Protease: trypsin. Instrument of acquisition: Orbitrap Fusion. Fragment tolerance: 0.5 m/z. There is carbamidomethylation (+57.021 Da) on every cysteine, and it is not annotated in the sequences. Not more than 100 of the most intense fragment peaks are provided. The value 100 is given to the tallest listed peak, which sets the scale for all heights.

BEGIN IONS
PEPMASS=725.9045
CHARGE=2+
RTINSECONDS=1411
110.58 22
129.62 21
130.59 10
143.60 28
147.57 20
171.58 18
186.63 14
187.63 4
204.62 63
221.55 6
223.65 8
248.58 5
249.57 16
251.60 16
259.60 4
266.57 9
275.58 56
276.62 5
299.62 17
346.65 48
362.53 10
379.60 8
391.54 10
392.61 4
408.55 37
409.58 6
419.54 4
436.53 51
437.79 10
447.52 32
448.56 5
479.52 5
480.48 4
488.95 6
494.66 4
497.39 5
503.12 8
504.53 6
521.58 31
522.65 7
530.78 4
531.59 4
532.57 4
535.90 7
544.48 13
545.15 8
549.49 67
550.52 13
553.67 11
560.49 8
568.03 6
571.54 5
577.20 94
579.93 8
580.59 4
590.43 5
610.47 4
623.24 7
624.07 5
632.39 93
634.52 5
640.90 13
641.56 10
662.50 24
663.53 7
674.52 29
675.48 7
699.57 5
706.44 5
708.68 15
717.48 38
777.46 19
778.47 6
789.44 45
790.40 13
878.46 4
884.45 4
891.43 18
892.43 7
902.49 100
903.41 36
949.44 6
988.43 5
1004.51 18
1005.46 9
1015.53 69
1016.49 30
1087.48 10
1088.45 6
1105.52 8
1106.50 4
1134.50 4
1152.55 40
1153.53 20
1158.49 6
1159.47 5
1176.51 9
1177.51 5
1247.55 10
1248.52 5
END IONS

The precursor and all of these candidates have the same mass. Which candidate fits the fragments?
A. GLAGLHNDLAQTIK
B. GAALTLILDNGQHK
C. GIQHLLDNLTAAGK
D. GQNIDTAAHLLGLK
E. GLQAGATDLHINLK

C, that is, GIQHLLDNLTAAGK. Per candidate, the matched b and y ions number 13 for A, 2 for B, 27 for C, 3 for D and 7 for E.

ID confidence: very high, 99%
Peak labels: 275.58 y3 | 346.65 y4 | 447.52 y5 | 560.49 y6 | 674.52 y7 | 789.44 y8 | 902.49 y9 | 1015.53 y10 | 1152.55 y11 | 577.20 y11 2+ | 640.90 y12 2+ | 436.53 b4 | 549.49 b5 | 662.50 b6 | 777.46 b7 | 891.43 b8 | 1004.51 b9 | 1105.52 b10 | 553.67 b10 2+ | 419.54 b4-NH3 | 532.57 b5-NH3 | 634.52 a6 | 448.56 y5 iso1 | 550.52 b5 iso1 | 663.53 b6 iso1 | 675.48 y7 iso1 | 778.47 b7 iso1 | 790.40 y8 iso1 | 892.43 b8 iso1 | 903.41 y9 iso1 | 1005.46 b9 iso1 | 1016.49 y10 iso1 | 1106.50 b10 iso1 | 1153.53 y11 iso1